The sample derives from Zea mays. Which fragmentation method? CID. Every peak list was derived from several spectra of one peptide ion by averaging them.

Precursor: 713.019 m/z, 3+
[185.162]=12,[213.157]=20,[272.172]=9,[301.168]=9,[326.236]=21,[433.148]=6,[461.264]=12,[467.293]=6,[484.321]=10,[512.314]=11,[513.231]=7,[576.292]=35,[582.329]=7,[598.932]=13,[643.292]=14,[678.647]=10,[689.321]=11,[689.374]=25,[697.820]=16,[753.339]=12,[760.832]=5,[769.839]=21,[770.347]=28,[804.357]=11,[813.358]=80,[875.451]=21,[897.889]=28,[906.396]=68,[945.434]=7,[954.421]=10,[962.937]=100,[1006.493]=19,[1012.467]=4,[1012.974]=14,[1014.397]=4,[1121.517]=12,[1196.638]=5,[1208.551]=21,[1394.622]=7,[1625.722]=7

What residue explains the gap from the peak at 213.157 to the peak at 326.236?
The spacing of 113.079 matches leucine or isoleucine (L/I), whose residue mass is 113.084.

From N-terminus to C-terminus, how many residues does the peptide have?
The peptide has 18 residues.

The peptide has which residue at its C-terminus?
Residue: lysine (K).

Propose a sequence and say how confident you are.
LVLWSGSWSDMWIDEGKK (0.99)

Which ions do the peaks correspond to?
  461.264 y(4)
  576.292 y(5)
  689.374 y(6)
  875.451 y(7)
  1006.493 y(8)
  1121.517 y(9)
  1208.551 y(10)
  1394.622 y(11)
  697.820 y(11)^2
  769.839 y(13)^2
  1625.722 y(14)
  813.358 y(14)^2
  906.396 y(15)^2
  962.937 y(16)^2
  1012.467 y(17)^2
  213.157 b(2)
  326.236 b(3)
  512.314 b(4)
  760.832 y(13)-18^2
  804.357 y(14)-18^2
  897.889 y(15)-17^2
  954.421 y(16)-17^2
  185.162 a(2)
  484.321 a(4)
  433.148 int(DMW)
  770.347 y(13)^2+i

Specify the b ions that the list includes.
b2, b3 and b4.